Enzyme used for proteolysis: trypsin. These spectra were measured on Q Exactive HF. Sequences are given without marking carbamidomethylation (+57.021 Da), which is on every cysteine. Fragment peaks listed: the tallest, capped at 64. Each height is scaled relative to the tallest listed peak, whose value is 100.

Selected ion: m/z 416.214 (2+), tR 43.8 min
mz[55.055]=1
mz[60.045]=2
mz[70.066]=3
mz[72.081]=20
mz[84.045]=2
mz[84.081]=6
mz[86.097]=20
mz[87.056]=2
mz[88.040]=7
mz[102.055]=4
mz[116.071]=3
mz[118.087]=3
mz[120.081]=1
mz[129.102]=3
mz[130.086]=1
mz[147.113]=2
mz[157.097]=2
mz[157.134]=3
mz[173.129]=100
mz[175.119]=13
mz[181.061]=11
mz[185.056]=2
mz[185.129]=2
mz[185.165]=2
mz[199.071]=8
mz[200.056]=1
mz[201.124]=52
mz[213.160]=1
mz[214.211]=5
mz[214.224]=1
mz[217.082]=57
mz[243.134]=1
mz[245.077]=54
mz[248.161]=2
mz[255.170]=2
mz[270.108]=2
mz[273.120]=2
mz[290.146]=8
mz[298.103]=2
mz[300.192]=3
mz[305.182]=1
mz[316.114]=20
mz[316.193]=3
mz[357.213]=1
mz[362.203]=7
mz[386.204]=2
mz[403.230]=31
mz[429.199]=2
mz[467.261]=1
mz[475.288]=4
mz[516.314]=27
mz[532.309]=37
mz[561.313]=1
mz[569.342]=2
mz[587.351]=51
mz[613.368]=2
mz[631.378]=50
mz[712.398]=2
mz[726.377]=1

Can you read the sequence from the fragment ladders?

Neutral mass 830.413 Da (precursor m/z 416.214, 2+).

y series from the C-terminal end, starting value H2O + H+ (19.018):
y1 175.119: +156.101 = R
y2 290.146: +115.027 = D
y3 403.230: +113.084 = L/I
y4 516.314: +113.084 = L/I
y5 587.351: +71.037 = A
Mass difference, last y ion to MH+: 244.07 = maybe D + E, or M(+15.99) + P; order not shown

In the b series, reading runs from the N-terminus and begins at a proton (1.007):
b2 245.077: +244.070 = maybe D + E, or M(+15.99) + P; order not shown
b3 316.114: +71.037 = A
b4 429.199: +113.085 = L/I
From the last b ion to the whole peptide (MH+, less water): 384.21 = an unassigned stretch

So far the sequence reads [244.070 Da]ALLDR, with masses in place of the unread parts. L = Leu or Ile.

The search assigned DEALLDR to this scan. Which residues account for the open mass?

244.070 Da is DE, whose residues add up to 244.070.
The peptide's calculated mass is 830.413 Da.

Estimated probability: 0.99
Annotated peaks: y1 = 175.119; y2 = 290.146; y3 = 403.230; y4 = 516.314; y5 = 587.351; b2 = 245.077; b3 = 316.114; b4 = 429.199; y2-NH3 = 273.120; y3-NH3 = 386.204; y5-H2O = 569.342; b3-H2O = 298.103; a1 = 88.040; a2 = 217.082; AL-CO internal = 157.134; AL internal = 185.129; imm(E-H2O) = 84.045; imm(L/I) = 86.097; imm(E) = 102.055
Probable second peptide in the scan: SLVGLGGTK [z=2] - y1 = 147.113; b2 = 201.124; y2 = 248.161; b3 = 300.192; y3 = 305.182; b4 = 357.213; y4 = 362.203; y5 = 475.288; y6 = 532.309; y7 = 631.378